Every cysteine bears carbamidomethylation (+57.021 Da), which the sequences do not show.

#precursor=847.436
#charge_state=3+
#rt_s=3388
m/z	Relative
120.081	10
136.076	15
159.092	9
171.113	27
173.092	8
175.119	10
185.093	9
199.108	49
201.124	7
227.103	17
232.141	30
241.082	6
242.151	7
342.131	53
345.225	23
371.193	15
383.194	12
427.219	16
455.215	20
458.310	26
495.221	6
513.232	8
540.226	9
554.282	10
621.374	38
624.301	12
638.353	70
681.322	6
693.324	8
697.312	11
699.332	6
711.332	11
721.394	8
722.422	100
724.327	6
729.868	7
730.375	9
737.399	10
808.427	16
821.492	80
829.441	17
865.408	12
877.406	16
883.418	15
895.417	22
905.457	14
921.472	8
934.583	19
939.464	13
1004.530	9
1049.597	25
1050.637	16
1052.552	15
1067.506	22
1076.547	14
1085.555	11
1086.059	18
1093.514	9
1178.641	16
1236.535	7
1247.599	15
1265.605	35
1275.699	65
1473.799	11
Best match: ATPTPSSGPSPSPTPEDIVTYILGR
Probability: 99%
Modifications: none | Share of listed intensity explained: 79% | Bond coverage: 16 of 24 | Source protein: C-type lectin domain family 11 member A (CLEC11A, Q9Y240) | Measured neutral mass: 2539.286 Da
Peak annotations:
  136.08 Imm-Y
  171.11 LG internal
  173.09 b_2
  175.12 y_1
  185.09 PS internal
  199.11 TP internal
  201.12 VT internal
  227.10 PE internal
  232.14 y_2
  242.15 a_3
  342.13 PED internal
  345.23 y_3
  371.19 b_4
  383.19 PTPS internal
  455.22 PEDI internal
  458.31 y_4
  513.23 PSSGPS internal
  554.28 PEDIV internal
  621.37 y_5
  624.30 b_7-H2O
  638.35 y_11++
  681.32 b_8-H2O
  699.33 b_8
  722.42 y_6
  737.40 y_13++
  821.49 y_7
  829.44 y_15++
  865.41 b_10-H2O
  883.42 b_10
  934.58 y_8
  1049.60 y_9
  1067.51 b_12
  1076.55 y_21-H2O++
  1085.56 y_21++
  1086.06 y_21++ isotope
  1178.64 y_10
  1247.60 b_14-H2O
  1265.61 b_14
  1275.70 y_11
  1473.80 y_13

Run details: The origin of the sample is Homo sapiens. Fragmentation technique: HCD.